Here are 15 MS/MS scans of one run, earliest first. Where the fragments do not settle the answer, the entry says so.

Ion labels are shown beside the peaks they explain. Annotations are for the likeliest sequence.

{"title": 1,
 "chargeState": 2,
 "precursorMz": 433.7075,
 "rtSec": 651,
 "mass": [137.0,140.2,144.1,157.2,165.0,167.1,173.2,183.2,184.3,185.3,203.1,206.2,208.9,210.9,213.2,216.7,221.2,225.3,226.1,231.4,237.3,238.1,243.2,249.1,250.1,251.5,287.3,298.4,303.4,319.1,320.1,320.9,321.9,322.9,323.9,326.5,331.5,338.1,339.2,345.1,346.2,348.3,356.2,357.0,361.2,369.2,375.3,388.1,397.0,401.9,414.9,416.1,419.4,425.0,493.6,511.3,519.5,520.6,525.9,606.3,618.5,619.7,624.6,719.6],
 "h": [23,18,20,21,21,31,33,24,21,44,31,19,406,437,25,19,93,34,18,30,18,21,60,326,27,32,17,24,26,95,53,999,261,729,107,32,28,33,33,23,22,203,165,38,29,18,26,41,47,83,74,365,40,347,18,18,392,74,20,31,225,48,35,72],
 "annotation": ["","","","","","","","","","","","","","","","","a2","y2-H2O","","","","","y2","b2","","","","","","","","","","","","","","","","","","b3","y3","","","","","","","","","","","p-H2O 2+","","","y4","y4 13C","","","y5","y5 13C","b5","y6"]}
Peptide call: M[Oxidation]TVYLHS 0.99
Chemical formula: C38H59N9O12S
Matched intensity: 31%

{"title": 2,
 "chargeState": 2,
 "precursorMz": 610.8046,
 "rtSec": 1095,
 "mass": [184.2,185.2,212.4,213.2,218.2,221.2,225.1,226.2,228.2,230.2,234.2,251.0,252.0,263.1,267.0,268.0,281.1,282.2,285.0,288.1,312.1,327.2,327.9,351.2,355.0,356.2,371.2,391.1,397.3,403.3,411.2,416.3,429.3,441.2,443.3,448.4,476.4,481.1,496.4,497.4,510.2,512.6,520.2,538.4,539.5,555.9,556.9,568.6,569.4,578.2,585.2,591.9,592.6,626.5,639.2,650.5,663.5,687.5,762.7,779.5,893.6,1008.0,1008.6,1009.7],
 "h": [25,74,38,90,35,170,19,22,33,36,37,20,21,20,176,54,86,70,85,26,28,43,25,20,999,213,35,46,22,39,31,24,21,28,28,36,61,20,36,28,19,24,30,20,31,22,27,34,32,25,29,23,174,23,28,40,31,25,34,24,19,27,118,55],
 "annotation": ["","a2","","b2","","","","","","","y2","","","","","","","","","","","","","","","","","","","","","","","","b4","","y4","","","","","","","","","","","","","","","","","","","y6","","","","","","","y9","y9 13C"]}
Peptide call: VLN[Deamidated]DQSSELSK 0.45 or VLNDQ[Deamidated]SSELSK 0.25

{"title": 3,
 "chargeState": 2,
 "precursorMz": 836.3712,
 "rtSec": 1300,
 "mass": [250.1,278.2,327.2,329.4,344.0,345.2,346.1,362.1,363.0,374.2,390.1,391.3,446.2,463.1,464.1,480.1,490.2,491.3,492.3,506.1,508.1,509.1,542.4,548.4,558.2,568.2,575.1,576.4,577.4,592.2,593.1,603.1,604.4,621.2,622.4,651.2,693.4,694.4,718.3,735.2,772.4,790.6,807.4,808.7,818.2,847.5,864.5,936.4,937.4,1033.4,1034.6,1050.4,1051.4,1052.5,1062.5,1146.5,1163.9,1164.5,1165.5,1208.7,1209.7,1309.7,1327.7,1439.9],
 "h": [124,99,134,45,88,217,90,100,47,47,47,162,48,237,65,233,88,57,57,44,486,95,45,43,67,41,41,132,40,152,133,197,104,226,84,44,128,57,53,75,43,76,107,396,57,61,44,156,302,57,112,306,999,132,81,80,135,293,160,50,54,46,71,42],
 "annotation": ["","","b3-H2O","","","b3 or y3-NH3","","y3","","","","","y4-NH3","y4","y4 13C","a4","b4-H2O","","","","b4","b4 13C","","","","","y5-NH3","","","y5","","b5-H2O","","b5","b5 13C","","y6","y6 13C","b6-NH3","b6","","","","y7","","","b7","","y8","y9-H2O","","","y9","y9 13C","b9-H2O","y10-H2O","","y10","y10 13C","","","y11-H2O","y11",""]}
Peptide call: TENYINEN[Deamidated]TETQSK 0.45 or TENYINENTETQ[Deamidated]SK 0.45
Source protein: Leucine rich repeat containing 37 (Lrrc37, A2A9H6)
Location: 3504-3517

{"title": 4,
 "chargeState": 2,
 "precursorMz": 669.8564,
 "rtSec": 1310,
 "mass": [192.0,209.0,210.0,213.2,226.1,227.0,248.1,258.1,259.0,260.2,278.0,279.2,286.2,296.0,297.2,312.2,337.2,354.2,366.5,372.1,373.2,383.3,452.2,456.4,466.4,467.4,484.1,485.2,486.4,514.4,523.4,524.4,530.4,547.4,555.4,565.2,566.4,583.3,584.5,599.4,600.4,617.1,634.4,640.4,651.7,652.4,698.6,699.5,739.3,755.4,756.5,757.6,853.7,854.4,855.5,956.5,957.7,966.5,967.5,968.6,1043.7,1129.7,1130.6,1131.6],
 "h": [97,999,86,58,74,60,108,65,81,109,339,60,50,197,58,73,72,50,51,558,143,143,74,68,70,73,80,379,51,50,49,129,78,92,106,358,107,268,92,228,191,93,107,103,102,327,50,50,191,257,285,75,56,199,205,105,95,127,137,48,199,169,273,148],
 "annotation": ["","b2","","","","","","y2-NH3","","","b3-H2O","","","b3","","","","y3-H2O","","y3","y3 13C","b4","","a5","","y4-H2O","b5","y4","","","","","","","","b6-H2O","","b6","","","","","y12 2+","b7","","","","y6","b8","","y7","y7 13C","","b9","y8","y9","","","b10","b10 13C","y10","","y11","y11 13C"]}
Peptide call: AHSSTVGVN[Deamidated]LPQK 0.95
Chemical formula: C57H95N17O20
Matched intensity: 62%
Source protein: Phosphoglycerate kinase 2 (Pgk2, P09041)
Location: 172-184

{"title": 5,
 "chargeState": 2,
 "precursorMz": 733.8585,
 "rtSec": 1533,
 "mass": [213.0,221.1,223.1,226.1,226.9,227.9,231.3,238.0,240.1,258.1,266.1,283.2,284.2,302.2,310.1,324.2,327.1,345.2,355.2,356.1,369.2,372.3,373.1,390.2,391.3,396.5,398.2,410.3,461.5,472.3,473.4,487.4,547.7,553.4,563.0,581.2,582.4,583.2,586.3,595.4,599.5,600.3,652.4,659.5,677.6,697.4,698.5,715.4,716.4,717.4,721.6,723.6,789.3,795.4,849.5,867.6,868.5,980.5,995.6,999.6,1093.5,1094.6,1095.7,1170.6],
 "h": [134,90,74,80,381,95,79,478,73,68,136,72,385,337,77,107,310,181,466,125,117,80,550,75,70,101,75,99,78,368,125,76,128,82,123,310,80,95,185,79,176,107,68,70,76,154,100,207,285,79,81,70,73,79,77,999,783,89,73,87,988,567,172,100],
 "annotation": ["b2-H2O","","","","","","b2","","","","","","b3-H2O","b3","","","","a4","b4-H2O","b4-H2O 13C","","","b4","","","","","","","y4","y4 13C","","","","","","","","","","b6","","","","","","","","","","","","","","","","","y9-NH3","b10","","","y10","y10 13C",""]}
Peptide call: ETAAPEPPSN[Deamidated]PEVK 0.35 or ETAAPEPPSNPEVK via the M+1 peak 0.05

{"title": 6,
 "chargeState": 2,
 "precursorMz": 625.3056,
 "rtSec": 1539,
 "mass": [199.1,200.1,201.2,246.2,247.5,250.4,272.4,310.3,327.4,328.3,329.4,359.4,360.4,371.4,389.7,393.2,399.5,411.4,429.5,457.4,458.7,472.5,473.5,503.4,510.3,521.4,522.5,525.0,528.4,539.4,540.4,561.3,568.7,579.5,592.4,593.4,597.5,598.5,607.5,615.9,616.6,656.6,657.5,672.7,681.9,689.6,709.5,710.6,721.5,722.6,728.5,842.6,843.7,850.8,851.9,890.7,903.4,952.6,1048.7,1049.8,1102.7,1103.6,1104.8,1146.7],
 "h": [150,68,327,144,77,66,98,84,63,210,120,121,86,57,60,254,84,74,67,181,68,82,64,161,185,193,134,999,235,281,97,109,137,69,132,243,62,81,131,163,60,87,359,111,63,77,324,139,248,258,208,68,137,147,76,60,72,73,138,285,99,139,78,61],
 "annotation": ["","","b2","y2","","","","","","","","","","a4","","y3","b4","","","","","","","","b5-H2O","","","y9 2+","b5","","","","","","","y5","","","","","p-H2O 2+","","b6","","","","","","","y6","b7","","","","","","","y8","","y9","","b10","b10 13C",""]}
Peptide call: LSPTEEAQ[Deamidated]M[Oxidation]VK 0.85 or LSPTEEAQM[Oxidation]VK via the M+1 peak 0.10
Chemical formula: C52H88N12O21S
Matched intensity: 42%
Source protein: L-lactate dehydrogenase (Ldhal6b, Q8BVP2)
Location: 358-368

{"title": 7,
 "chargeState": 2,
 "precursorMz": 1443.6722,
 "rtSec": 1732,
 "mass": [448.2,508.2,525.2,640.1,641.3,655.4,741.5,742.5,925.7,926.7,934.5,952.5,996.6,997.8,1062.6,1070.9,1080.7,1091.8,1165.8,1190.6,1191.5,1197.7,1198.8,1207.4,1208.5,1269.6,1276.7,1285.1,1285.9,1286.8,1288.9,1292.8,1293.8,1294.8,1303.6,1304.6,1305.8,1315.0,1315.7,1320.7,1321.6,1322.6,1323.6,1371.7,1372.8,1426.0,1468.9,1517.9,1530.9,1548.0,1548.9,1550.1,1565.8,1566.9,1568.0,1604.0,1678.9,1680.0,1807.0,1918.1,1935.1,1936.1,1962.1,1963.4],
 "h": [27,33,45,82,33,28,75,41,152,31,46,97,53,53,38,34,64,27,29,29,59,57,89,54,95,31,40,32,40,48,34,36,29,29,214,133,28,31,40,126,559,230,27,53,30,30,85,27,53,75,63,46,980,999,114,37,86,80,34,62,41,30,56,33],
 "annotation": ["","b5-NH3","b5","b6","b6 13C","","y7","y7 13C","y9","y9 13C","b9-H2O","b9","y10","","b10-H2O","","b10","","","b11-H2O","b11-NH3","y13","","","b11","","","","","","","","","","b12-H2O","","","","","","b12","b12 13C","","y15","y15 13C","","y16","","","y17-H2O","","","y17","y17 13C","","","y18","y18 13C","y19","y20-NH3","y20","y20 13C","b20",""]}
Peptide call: SNHADN[Deamidated]PTNQQLPPSSGGSAPSPSPSPTR 0.45 or SNHADNPTN[Deamidated]QQLPPSSGGSAPSPSPSPTR 0.35 or SN[Deamidated]HADNPTNQQLPPSSGGSAPSPSPSPTR 0.15
Source protein: Alpha-N-acetylgalactosaminide alpha-2,6-sialyltransferase 2 (St6galnac2, C0J8I2)
Location: 21-49

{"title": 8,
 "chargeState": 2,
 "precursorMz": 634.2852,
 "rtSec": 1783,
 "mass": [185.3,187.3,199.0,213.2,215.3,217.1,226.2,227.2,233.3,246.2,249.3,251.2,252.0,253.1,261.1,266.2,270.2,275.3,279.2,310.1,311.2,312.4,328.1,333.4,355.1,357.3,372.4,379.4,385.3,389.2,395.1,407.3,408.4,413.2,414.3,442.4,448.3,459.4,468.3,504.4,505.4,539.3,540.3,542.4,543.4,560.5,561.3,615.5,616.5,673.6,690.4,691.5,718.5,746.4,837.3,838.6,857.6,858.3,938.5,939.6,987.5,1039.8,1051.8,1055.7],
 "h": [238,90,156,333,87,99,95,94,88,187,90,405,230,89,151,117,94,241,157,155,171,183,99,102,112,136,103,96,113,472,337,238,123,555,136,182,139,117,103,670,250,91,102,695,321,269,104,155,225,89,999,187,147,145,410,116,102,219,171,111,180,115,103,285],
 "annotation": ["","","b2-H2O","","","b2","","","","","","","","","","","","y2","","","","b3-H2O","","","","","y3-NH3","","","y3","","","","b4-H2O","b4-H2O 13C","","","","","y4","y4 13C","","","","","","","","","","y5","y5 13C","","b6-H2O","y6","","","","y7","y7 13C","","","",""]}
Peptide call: ESLTM[Oxidation]WN[Deamidated]NQK 0.90 or ESLTM[Oxidation]WNN[Deamidated]QK 0.05
Chemical formula: C53H82N14O20S
Matched intensity: 38%

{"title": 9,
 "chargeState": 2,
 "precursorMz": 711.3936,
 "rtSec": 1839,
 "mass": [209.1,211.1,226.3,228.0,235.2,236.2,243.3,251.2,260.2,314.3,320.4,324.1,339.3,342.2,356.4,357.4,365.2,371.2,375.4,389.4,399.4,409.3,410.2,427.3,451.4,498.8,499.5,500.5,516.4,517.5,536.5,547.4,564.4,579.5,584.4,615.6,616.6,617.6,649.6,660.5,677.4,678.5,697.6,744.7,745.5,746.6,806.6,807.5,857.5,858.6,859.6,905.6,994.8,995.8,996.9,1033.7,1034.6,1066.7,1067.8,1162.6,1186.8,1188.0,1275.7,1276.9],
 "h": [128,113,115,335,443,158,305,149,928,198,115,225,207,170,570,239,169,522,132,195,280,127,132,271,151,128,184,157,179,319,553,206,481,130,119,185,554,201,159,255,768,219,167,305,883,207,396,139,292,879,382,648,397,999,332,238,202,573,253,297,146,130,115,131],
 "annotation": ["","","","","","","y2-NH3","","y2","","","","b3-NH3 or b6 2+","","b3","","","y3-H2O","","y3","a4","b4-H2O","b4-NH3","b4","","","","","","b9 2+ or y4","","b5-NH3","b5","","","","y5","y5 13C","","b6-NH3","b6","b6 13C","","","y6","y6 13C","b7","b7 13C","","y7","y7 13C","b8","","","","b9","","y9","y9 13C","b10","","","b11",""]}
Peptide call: LNQAHLEVQQ[Deamidated]LK 0.80 or LNQAHLEVQ[Deamidated]QLK 0.15
Source protein: Outer dense fiber protein 2 (Odf2, A3KGV1)
Location: 522-533

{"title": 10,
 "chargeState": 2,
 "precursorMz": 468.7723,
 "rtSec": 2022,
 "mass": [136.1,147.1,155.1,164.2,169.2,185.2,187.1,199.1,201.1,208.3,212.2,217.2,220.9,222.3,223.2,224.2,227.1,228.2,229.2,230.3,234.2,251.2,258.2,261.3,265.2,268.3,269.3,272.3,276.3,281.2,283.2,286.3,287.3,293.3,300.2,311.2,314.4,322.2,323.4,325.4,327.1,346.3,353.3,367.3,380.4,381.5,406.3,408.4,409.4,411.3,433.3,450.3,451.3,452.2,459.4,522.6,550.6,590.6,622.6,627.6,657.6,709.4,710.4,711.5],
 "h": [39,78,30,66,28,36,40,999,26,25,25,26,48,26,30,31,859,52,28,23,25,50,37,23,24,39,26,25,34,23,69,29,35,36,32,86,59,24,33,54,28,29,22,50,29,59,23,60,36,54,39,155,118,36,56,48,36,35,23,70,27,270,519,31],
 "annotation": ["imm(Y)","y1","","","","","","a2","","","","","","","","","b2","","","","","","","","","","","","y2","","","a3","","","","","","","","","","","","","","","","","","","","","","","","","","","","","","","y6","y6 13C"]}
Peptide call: LLSYLAQ[Deamidated]K 0.80 or LLSYLAQK via the M+1 peak 0.10
Source protein: Armadillo repeat-containing protein 12 (Armc12, Q80X86)
Location: 212-219

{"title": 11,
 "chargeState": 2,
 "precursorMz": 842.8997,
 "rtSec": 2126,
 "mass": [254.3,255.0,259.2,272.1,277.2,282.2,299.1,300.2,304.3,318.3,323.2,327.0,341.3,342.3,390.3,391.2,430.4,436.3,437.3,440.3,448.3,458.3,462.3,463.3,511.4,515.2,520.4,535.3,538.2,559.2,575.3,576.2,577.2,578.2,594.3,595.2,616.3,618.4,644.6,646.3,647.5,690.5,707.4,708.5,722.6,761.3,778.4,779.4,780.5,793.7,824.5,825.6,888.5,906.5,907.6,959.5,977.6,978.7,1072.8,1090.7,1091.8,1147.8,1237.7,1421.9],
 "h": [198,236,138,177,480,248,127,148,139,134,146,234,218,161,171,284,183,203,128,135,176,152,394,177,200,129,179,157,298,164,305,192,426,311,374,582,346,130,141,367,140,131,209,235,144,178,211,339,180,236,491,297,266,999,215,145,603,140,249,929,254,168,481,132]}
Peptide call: unidentified

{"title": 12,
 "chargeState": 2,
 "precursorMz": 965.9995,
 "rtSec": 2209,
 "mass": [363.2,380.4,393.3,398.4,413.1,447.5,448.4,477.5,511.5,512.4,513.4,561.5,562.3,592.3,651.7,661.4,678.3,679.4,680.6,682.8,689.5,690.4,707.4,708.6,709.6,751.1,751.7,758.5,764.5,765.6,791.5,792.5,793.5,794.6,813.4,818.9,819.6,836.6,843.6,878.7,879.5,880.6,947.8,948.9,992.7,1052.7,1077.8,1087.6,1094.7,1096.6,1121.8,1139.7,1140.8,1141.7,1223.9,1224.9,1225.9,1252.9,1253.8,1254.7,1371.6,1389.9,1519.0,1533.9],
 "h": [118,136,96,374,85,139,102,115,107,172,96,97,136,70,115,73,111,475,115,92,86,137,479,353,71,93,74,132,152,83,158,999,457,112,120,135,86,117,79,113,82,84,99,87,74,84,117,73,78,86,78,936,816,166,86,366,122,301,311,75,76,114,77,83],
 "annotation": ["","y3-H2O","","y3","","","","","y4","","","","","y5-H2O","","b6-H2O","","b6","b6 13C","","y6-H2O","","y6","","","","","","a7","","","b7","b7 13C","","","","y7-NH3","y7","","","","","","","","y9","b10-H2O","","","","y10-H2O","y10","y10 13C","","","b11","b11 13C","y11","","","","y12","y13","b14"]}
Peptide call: GELIQ[Deamidated]HISSEEPVLHNK 0.55

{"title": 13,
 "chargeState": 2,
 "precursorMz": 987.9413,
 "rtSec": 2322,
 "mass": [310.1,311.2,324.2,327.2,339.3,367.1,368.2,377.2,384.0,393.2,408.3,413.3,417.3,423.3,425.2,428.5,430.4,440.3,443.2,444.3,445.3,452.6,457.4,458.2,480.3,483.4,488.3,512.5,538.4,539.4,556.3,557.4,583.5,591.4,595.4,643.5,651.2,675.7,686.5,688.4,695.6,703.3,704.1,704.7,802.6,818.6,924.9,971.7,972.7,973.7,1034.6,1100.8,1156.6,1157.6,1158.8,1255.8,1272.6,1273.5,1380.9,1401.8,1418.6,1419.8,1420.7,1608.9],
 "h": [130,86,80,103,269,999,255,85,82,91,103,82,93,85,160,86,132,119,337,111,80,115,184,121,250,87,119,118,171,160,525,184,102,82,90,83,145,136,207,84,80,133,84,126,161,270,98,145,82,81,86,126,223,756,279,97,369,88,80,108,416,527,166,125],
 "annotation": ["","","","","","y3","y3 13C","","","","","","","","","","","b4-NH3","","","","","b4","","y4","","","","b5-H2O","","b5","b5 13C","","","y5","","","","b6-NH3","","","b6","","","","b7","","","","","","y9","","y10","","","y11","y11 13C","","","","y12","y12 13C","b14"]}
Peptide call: ISQQVFDGN[Deamidated]NM[Oxidation]EDIYGK 0.55 or ISQQVFDGNN[Deamidated]M[Oxidation]EDIYGK 0.40
Source protein: Mannose-6-phosphate isomerase (Mpi, Q924M7)
Location: 220-236

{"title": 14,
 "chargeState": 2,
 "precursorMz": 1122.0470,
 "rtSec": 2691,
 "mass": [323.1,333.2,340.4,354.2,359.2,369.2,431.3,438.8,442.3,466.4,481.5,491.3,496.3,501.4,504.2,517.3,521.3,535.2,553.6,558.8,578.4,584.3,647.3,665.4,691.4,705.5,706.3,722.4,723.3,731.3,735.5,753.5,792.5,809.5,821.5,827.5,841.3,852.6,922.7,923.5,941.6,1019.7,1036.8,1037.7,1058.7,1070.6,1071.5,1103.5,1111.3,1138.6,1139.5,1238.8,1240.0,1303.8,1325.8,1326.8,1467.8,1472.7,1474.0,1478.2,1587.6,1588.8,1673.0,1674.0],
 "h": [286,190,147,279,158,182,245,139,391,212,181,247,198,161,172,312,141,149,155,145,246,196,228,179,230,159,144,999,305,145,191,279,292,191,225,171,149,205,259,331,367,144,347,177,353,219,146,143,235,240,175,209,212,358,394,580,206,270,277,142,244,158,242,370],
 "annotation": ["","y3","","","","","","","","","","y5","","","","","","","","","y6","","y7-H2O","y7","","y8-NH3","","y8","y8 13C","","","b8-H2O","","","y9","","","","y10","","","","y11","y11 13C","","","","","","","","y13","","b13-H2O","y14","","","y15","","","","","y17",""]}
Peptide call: TTN[Deamidated]GPVSLFSTTNTVGSSGTTGR 0.65 or TTNGPVSLFSTTN[Deamidated]TVGSSGTTGR 0.30
Source protein: Protein MENT (Ment, Q569E4)
Location: 125-147

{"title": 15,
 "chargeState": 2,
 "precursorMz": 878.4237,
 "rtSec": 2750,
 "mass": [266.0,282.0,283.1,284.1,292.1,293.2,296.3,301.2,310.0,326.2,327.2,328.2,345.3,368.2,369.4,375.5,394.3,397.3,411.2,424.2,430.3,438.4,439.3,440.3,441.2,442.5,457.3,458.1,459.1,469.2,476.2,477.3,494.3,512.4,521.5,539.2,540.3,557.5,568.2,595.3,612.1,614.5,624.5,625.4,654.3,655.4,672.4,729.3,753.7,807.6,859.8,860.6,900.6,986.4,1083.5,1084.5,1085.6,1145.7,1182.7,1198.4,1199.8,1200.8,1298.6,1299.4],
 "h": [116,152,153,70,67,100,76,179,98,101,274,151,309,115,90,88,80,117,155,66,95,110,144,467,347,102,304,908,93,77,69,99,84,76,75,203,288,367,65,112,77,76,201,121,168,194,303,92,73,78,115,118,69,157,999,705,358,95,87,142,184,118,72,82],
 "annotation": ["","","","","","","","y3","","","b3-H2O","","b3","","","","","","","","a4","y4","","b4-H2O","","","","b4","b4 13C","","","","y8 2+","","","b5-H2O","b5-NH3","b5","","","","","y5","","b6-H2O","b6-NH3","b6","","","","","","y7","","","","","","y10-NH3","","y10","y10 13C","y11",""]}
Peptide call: NTELVDPSFQ[Deamidated]WHGPK 0.85
Chemical formula: C80H114N20O25
Matched intensity: 42%
Source protein: Zona pellucida-binding protein 1 (Zpbp, Q62522)
Location: 92-106

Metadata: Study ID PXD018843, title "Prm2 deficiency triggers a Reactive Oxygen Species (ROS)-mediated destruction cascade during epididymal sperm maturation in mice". The sample was sourced from Mus musculus. Sperm lysed in RIPA with DTT; SDS-PAGE, lanes cut into 12 fractions, in-gel tryptic digestion; nanoAcquity LC on HSS-T3 C18 column coupled to LTQ Orbitrap Elite; label-free quantification. Digestion was done with trypsin. The measurements used LTQ Orbitrap Elite as the mass spectrometer and CID for fragmentation. Fragment masses are of low resolution, good to about 0.5 m/z.